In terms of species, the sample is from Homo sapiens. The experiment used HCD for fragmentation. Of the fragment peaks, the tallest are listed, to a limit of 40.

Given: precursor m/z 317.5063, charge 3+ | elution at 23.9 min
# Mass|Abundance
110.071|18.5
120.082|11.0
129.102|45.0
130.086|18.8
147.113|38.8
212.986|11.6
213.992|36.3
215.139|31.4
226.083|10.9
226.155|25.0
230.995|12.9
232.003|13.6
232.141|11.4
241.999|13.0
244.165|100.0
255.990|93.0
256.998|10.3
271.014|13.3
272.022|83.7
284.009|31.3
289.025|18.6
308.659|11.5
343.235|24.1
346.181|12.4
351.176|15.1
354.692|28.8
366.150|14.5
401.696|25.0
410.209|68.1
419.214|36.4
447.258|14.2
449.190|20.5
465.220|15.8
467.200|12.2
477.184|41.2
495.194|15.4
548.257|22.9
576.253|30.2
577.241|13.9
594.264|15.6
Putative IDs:
1. LENNHVPK (near certain)
Mods: none
Monoisotopic mass: 949.4981 Da
Error: -1.1 ppm
Backbone bonds with an ion: 5 of 7
Species: Homo sapiens
Residues the ladder does not order: N3-H5
Fragment matches:
y1 147.113
y2 244.165
y3 343.235
y6++ 354.692
y7++ 419.214
y1-H2O 129.102
y1-NH3 130.086
y2-H2O 226.155
y6-NH3++ 346.181
y7-H2O++ 410.209
a2 215.139
NHV internal 351.176
NNH internal 366.150
NNHV internal 465.220
ENNH internal 495.194
imm. H 110.071